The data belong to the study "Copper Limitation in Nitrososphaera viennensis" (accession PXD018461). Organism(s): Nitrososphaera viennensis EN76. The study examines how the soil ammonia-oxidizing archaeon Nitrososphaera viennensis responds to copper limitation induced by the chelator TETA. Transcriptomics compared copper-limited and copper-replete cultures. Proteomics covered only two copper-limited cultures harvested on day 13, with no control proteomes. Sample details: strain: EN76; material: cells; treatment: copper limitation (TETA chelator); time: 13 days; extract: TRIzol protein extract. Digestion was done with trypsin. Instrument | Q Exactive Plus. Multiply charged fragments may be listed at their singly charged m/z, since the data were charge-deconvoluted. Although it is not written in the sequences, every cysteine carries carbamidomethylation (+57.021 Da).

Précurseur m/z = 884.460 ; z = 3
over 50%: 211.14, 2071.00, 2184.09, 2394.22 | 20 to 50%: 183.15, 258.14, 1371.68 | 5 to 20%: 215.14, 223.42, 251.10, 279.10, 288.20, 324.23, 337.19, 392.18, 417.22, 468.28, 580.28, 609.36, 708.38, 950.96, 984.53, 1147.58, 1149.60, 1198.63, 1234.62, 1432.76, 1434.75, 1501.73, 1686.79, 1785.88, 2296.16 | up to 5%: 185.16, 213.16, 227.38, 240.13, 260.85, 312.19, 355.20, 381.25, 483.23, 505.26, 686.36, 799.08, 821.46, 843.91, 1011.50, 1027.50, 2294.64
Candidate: [Carbamyl]-LTPLLGLDVWEHSYYLKYQNR
P(correct): 85%
Next best: anything else (prob. 15%)
Protein: Superoxide dismutase (sodA, A0A060HP82) | Observed mass: 2650.358 Da
Peak annotations: 183.15: internal-PL-CO, 211.14: internal-PL, 240.13: b2-H2O, 251.10: internal-SY, 258.14: b2, 312.19: internal-TPL, 324.23: internal-PLL, 337.19: b3-H2O, 355.20: b3, 381.25: internal-PLLG, 417.22: y3, 468.28: b4, 580.28: y4, 609.36: internal-PLLGLD, 708.38: y5, 821.46: y6, 843.91: y12(2+), 950.96: y14(2+), 984.53: y7, 1027.50: y16-NH3(2+), 1147.58: y8, 1234.62: y9, 1371.68: y10, 1686.79: y12, 1785.88: y13, 2071.00: y16, 2184.09: y17, 2394.22: y19